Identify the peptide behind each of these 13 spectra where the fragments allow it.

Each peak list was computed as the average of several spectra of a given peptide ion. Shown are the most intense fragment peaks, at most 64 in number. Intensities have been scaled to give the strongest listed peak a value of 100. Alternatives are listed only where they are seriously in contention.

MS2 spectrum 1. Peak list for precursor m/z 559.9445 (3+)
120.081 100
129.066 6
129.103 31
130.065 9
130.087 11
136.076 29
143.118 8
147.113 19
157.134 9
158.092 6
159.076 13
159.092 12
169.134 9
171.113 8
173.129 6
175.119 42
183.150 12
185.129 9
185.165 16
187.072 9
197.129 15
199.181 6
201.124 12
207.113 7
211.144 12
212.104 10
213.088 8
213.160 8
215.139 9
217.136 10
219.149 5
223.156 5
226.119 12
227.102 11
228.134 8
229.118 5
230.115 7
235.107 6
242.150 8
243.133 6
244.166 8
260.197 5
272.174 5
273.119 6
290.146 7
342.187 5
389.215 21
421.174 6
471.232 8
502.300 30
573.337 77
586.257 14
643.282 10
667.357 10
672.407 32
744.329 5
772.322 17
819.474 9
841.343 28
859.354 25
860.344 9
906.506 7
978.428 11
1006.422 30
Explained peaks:
120.081	imm. F
143.118	VA-CO internal
157.134	AL-CO internal
158.092	y1-NH3+
159.076	GE-CO internal
171.113	VA internal
175.119	y1+
185.129	AL internal
185.165	LV-CO internal
187.072	GE internal
207.113	SF-CO internal
213.160	LV internal
235.107	SF internal
273.119	y2-NH3+
290.146	y2+
342.187	b3+
389.215	y3+
421.174	b8-H2O++
471.232	b4+
502.300	y4+
573.337	y5+
586.257	b5+
643.282	b6+
672.407	y6+
744.329	a7+
772.322	b7+
819.474	y7+
841.343	b8-H2O+
859.354	b8+
860.344	b8+ iso1
906.506	y8+
978.428	a9+
1006.422	b9+
Top hit: RANEN(deam)GESFVALVDR, probability 98%
PTMs: deamidation on N5

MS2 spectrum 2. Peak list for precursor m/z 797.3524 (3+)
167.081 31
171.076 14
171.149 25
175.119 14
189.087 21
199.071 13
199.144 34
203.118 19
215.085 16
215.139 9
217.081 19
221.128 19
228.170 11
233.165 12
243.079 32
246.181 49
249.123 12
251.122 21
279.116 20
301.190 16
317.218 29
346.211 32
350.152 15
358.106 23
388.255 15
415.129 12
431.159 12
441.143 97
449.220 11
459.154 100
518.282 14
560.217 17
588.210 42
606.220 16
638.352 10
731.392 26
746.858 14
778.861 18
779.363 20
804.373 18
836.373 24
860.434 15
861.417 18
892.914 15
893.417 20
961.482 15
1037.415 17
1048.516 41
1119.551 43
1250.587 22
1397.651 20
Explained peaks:
189.087	DT-CO internal
199.071	DT-H2O internal
215.085	a2+
217.081	DT internal
221.128	TF-CO internal
228.170	y2-H2O+
243.079	b2+
246.181	y2+
249.123	TF internal
317.218	y3+
358.106	b3+
388.255	y4+
431.159	a4+
441.143	b4-H2O+
459.154	b4+
588.210	b5-H2O+
606.220	b5+
638.352	y6+
746.858	y13-CH4SO++
778.861	y13++
779.363	y13++ iso1
804.373	y14-CH4SO++
836.373	y14++
892.914	y15++
893.417	y15++ iso1
1037.415	b17++
Top hit: Q(pyro)MDTFIDHDRDM(ox)TFSYAAVK, probability 99%
PTMs: cyclisation to pyroglutamate on Q1 and oxidation on M12

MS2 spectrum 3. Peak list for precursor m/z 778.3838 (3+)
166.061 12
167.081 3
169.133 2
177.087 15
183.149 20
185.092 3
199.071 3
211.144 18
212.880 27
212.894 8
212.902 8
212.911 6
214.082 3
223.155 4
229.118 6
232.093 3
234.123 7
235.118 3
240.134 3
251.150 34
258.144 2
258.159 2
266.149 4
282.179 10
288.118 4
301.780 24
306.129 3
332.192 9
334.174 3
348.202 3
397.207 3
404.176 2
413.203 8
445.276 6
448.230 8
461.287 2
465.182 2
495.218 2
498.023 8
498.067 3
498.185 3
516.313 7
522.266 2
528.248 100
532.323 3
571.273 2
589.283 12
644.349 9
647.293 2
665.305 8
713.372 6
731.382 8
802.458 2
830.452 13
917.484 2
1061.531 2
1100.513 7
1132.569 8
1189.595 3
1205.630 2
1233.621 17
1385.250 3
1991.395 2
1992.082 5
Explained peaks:
167.081	PS-H2O internal
177.087	y2+
185.092	PS internal
214.082	SSG-H2O internal
229.118	VE internal
232.093	SSG internal
240.134	PAA internal
288.118	y3-H2O+
306.129	y3+
413.203	PSVE internal
448.230	b4+
522.266	b11-H2O++
571.273	y6-H2O+
589.283	y6+
644.349	b6+
713.372	b7-H2O+
731.382	b7+
802.458	a8+
830.452	b8+
917.484	b9+
1061.531	b11+
1100.513	y12+
1132.569	b12+
1205.630	a13+
1233.621	b13+
Top hit: RAGYPVSVSSGATPAASNAPSVESA, probability 90%
PTMs: none

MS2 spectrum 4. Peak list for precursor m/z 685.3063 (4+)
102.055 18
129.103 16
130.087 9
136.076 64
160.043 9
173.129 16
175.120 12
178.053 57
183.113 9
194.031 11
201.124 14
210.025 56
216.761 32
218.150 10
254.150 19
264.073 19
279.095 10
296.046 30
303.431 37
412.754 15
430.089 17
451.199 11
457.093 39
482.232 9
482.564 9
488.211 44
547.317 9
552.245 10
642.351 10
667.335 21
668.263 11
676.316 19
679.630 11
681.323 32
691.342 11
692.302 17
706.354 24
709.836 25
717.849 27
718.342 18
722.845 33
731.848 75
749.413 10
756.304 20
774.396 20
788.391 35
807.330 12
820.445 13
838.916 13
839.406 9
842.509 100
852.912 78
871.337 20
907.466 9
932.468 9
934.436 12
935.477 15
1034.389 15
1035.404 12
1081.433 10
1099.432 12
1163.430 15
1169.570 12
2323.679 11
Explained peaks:
102.055	imm. E
136.076	imm. Y
175.120	y1+
451.199	y3+
552.245	y4+
681.323	b11++
691.342	b5+
692.302	y6-CH4SO+
722.845	b12-H2O++
731.848	b12++
756.304	y6+
788.391	b13++
807.330	y7-CH4SO+
852.912	b14++
871.337	y7+
934.436	b15++
1034.389	y8+
1035.404	y8+ iso1
1099.432	y9-CH4SO+
1163.430	y9+
Top hit: RELYEVERDGNTIEYDGM(ox)TM(ox)ER, probability 90%
PTMs: oxidation on M18 and oxidation on M20

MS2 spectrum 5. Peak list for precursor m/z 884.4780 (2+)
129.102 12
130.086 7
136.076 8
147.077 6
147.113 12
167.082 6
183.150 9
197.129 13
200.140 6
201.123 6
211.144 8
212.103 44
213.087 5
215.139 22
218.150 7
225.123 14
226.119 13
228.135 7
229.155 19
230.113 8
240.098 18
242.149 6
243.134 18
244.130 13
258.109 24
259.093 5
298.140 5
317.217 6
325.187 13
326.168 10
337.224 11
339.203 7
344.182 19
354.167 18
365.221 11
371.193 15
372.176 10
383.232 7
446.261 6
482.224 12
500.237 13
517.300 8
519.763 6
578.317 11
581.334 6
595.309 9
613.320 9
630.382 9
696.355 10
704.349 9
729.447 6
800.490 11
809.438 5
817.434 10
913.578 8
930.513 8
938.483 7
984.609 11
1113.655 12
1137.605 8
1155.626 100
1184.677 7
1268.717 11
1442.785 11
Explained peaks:
129.102	y1-H2O+
130.086	y1-NH3+
147.113	y1+
212.103	b2+
229.155	y2-NH3+
317.217	y3+
325.187	b3+
371.193	AEAV internal
446.261	y4+
517.300	y5+
630.382	y6+
729.447	y7+
800.490	y8+
913.578	y9+
984.609	y10+
1113.655	y11+
1184.677	y12+
Top hit: PNLGSN(deam)AEALAVIAEAVK, probability 65% / PN(deam)LGSNAEALAVIAEAVK, probability 30%
Further peaks fit a co-eluting peptide: ELEQLPQLLEDLEAK [z=2] - y2+ 218.150, b2+ 243.134, b3+ 372.176, b4+ 500.237, b5+ 613.320, y6+ 704.349, y7+ 817.434, y8+ 930.513, y10+ 1155.626, y11+ 1268.717

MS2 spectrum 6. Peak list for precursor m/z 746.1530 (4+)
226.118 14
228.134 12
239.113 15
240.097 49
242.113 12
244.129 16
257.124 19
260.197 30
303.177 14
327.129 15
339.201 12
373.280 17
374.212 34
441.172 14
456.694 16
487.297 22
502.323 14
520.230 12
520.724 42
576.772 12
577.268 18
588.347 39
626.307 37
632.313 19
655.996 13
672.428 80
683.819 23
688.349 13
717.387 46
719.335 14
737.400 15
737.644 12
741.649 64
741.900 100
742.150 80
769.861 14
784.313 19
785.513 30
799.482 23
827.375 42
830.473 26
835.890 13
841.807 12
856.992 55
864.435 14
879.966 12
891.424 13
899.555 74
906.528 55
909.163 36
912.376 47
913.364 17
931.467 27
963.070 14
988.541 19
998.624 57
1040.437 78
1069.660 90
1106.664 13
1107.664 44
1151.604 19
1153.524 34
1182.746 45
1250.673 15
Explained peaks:
228.134	NI internal
239.113	b2-H2O+
240.097	b2-NH3+
244.129	DK internal
257.124	b2+
260.197	y2+
327.129	b3-NH3+
373.280	y3+
441.172	b4-H2O+
456.694	b8-NH3++
502.323	y4+
520.230	b9-H2O++
520.724	b9-NH3++
576.772	b10-H2O++
577.268	b10-NH3++
626.307	b11-H2O++
672.428	y6+
683.819	b12-H2O++
719.335	b13-H2O++
741.649	precursor-H2O++++
741.900	precursor-NH3++++
742.150	precursor-NH3++++ iso1
769.861	b14-H2O++
785.513	y7+
799.482	y15++
827.375	b15-H2O++
841.807	y23+++
856.992	y16++
891.424	b16-H2O++
899.555	y8+
906.528	y17++
909.163	y25+++
912.376	b8-NH3+
963.070	y18++
998.624	y9+
1040.437	b9-NH3+
1069.660	y10+
1153.524	b10-NH3+
1182.746	y11+
Top hit: QQSN(deam)DRAQQIVDATDKLAVNIGLEILK, probability 98%
PTMs: deamidation on N4

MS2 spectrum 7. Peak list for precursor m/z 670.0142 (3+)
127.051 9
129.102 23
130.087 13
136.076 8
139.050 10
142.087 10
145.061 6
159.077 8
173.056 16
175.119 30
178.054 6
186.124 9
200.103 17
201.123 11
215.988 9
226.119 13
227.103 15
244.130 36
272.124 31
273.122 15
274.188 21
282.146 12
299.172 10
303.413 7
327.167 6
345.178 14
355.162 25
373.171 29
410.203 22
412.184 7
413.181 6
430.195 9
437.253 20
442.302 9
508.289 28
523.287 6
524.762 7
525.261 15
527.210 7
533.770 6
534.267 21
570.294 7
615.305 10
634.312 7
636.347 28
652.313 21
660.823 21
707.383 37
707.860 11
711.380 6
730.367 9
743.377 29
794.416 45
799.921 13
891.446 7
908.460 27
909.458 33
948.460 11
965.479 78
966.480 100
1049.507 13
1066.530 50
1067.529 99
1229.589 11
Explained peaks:
175.119	y1+
282.146	b3+
410.203	b4+
523.287	b5+
615.305	y11++
634.312	b7-NH3+
707.860	y13++
711.380	y14-CH4SO++
730.367	y6+
743.377	y14++
799.921	y15++
908.460	b18-H2O++
1229.589	y11+
Top hit: Q(pyro)VAQIAGKPSSEVSM(ox)IHAR, probability 90%
PTMs: cyclisation to pyroglutamate on Q1 and oxidation on M15

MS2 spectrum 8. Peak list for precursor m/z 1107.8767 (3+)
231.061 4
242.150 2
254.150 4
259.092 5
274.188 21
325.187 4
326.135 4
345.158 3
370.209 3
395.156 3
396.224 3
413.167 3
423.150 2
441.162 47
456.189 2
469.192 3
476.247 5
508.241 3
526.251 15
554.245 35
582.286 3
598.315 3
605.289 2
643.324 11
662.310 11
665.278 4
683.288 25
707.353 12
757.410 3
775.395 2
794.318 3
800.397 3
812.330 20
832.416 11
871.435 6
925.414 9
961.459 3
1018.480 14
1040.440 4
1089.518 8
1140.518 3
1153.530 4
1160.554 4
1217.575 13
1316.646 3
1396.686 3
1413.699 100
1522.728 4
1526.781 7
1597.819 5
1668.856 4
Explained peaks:
231.061	DD internal
242.150	IQ internal
254.150	PVG internal
259.092	EE internal
274.188	y2+
325.187	PVGA internal
326.135	b3+
345.158	AMAA internal
370.209	GIQA internal
396.224	PVGAA internal
413.167	a4+
423.150	b4-H2O+
441.162	b4+
476.247	y4+
526.251	a5+
554.245	b5+
605.289	y5+
662.310	y6+
665.278	b6-H2O+
683.288	b6+
707.353	y15++
775.395	y7+
794.318	b7-H2O+
812.330	b7+
832.416	y8+
925.414	b8+
961.459	y9+
1018.480	y10+
1040.440	b9+
1089.518	y11+
1153.530	b10+
1160.554	y12+
1217.575	y13+
1316.646	y14+
1413.699	y15+
1522.728	b14+
1526.781	y16+
1597.819	y17+
1668.856	y18+
Top hit: Q(pyro)VDDLEELDIGIQAMAAIPVGAAGEGIGESDVR, probability 99%
PTMs: cyclisation to pyroglutamate on Q1

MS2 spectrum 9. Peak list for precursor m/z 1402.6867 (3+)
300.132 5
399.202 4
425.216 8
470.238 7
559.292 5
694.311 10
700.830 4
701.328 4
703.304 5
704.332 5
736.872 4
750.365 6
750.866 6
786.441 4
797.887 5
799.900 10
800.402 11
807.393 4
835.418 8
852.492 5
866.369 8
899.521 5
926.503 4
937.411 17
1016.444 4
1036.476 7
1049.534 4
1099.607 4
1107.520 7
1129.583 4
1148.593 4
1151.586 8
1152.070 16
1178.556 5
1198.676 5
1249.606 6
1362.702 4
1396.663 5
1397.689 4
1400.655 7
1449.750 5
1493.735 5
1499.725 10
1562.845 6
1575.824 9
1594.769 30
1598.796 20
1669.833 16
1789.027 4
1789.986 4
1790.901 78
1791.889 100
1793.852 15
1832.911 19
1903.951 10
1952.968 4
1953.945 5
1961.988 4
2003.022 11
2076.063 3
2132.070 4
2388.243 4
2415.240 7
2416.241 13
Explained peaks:
425.216	y3+
559.292	PTFAAA internal
700.830	b12++
701.328	b12++ iso1
703.304	y5+
750.365	b13++
750.866	b13++ iso1
797.887	y14++
799.900	b14++
800.402	b14++ iso1
835.418	b15++
866.369	y6+
937.411	y7+
1016.444	b9+
1036.476	y8+
1107.520	y9+
1152.070	b21++
1178.556	y10+
1249.606	y11+
1396.663	y12+
1397.689	y12+ iso1
1400.655	b12+
1499.725	b13+
1594.769	y14+
1598.796	b14+
1669.833	b15+
1790.901	y16+
1791.889	y16+ iso1
1832.911	b16+
1903.951	b17+
2003.022	b18+
2416.241	b22+
Top hit: Q(pyro)IADDYQQALRDVVAYAVQN(deam)GIPVPTFAAAVAYYDSYR, probability 99%
PTMs: cyclisation to pyroglutamate on Q1 and deamidation on N20

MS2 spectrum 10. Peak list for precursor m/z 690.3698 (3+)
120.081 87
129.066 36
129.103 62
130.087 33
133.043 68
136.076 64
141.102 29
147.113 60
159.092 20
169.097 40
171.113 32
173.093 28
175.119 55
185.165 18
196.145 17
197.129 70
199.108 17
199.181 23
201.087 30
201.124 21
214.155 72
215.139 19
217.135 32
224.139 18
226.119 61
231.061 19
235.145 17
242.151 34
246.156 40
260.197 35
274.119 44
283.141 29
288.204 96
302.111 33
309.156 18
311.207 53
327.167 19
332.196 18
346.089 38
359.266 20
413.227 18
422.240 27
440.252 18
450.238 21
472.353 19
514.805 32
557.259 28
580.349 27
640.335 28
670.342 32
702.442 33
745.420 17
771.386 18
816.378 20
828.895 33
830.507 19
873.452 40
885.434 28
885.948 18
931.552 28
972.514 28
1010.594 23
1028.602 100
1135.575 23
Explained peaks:
129.103	y1-H2O+
130.087	y1-NH3+
133.043	imm. C(cam)
147.113	y1+
214.155	a2+
224.139	b2-H2O+
226.119	PAG internal
242.151	b2+
260.197	y2+
309.156	PTQ-H2O internal
311.207	a3+
327.167	PTQ internal
359.266	y3+
440.252	PAGIT internal
450.238	b5-NH3+
472.353	y4+
514.805	y9++
557.259	PTQTE internal
580.349	b6+
670.342	PTQTEI internal
702.442	y6+
830.507	y7+
931.552	y8+
1010.594	y9-H2O+
1028.602	y9+
Top hit: QLPAGITAEC(cam)PTQTEIVLK, probability 99%
PTMs: carbamidomethylation on C10

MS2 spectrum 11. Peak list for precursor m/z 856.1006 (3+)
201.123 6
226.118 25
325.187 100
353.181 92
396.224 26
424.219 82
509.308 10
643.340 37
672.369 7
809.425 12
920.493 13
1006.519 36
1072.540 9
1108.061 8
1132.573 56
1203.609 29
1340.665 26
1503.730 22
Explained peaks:
226.118	PQ internal
325.187	a4+
353.181	b4+
396.224	a5+
424.219	b5+
509.308	PQVAI internal
672.369	PQVAIY internal
920.493	y9+
1006.519	y19++
1132.573	y11+
1203.609	y12+
1340.665	y13+
1503.730	y14+
Top hit: Q(pyro)AGIAMPQVAIYHAPDINAFATGAR, probability 90%
PTMs: cyclisation to pyroglutamate on Q1

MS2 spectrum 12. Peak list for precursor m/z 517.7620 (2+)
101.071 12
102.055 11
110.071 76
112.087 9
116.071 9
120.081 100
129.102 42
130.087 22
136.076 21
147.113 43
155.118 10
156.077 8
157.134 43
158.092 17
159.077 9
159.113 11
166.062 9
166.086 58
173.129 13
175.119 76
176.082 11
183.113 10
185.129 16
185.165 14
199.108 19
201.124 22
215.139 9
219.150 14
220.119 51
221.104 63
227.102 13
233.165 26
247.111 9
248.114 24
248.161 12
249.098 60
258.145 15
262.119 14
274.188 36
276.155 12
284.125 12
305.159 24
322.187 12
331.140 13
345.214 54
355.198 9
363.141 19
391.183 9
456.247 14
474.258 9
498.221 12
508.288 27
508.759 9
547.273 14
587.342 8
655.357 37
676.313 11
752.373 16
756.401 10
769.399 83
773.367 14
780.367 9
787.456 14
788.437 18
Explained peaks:
101.071	a1+
110.071	imm. H
112.087	imm. R-NH3
120.081	imm. F
158.092	y1-NH3+
175.119	y1+
248.114	b2-H2O+
249.098	b2-NH3+
305.159	y2-NH3+
322.187	y2+
363.141	b3-NH3+
508.288	y4+
508.759	precursor-H2O++
655.357	y5+
752.373	y6-NH3+
769.399	y6+
Top hit: QHNFSVFR, probability 99%
PTMs: none

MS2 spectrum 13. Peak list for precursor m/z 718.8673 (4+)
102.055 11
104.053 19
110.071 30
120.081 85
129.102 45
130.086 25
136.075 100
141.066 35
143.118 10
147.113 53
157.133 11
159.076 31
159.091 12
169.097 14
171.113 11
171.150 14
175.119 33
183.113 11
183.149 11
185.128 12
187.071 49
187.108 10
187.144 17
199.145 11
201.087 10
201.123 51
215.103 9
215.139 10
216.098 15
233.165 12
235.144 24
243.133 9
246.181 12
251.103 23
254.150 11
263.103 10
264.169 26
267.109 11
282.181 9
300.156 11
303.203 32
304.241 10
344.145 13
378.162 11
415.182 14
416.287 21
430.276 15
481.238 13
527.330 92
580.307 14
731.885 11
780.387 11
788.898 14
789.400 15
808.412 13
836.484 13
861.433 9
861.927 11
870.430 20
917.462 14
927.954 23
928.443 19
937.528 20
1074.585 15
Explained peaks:
102.055	imm. E
110.071	imm. H
129.102	y1-H2O+
130.086	y1-NH3+
136.075	imm. Y
147.113	y1+
183.149	a2+
246.181	y2+
300.156	ADI internal
303.203	y3+
344.145	DID internal
415.182	ADID internal
416.287	y4+
731.885	y14++
780.387	y15-H2O++
789.400	y15++
836.484	y8+
861.927	y16-H2O++
928.443	y17++
937.528	y9+
1074.585	y10+
Top hit: PLHTLRADIDYN(deam)TSEAHTTYGVIGVK, probability 90%
PTMs: deamidation on N12

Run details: Sample origin: Escherichia coli. Peptide fragmentation: HCD.